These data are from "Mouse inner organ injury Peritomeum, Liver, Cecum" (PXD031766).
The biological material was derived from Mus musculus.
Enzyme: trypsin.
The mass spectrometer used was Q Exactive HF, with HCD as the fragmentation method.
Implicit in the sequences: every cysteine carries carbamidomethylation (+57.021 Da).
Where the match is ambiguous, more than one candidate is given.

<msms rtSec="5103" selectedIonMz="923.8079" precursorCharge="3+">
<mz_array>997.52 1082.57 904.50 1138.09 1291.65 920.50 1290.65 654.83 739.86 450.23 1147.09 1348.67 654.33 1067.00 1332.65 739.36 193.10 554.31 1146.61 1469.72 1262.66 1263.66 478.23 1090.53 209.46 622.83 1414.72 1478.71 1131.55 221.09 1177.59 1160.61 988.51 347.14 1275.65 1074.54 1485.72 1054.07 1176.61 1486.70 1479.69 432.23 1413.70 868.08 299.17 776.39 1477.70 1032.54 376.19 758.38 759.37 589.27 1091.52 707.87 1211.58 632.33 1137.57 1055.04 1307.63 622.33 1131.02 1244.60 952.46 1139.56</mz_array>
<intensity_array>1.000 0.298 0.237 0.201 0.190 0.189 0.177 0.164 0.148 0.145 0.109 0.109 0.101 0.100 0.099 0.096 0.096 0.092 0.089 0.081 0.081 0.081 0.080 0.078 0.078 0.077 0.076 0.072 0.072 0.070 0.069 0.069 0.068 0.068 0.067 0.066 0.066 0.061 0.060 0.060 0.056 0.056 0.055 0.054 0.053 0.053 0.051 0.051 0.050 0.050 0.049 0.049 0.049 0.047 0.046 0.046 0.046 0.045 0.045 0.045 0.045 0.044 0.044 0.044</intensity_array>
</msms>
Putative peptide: GYSGLQGLPGLAGLHGDQGAP(ox)GPVGPAGPR - 0.30
Peak assignments:
997.52	y22²⁺
1082.57	y24²⁺
1138.09	y25-NH3²⁺
1291.65	y14
920.50	y10
450.23	a5
1348.67	y15
193.10	a2
554.31	y6
1146.61	y25²⁺
478.23	b5
221.09	b2
988.51	y22-H2O²⁺
347.14	b4-H2O
1485.72	y16
1054.07	y23²⁺
1176.61	y13
299.17	int GLQ
758.38	b8-H2O
759.37	b8-NH3